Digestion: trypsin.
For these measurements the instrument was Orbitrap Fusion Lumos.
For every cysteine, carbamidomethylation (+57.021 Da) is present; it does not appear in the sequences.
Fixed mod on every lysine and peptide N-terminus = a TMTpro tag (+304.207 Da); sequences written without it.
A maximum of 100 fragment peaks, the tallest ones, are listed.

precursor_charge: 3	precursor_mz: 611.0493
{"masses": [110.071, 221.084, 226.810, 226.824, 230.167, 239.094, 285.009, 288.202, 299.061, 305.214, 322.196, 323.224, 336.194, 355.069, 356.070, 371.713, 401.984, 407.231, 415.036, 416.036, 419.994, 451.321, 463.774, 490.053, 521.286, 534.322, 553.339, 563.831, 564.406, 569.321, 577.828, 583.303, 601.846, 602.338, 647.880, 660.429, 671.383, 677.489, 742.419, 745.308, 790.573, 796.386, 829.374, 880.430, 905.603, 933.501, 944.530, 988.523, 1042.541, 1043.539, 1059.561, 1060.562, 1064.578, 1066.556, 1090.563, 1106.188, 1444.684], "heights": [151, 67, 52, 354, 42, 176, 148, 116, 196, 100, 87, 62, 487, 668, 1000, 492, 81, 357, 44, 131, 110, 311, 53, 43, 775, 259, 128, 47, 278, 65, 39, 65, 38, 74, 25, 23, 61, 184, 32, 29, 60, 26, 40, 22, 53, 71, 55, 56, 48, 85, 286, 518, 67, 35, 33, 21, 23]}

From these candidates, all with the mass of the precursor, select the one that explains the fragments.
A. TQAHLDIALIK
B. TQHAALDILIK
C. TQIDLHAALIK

Candidate B. In terms of matched b and y ions, the counts are 7 for A, 14 for B and 5 for C.

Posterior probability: 99%
Peak assignments: {"110.071": "imm. H", "305.214": "tag ion", "336.194": "b3(2+)", "371.713": "b4(2+)", "407.231": "b5(2+)", "451.321": "y1", "463.774": "b6(2+)", "521.286": "b7(2+)", "534.322": "b2", "564.406": "y2", "569.321": "b8-NH3(2+)", "577.828": "b8(2+)", "671.383": "b3", "677.489": "y3", "742.419": "b4", "790.573": "y4", "905.603": "y5"}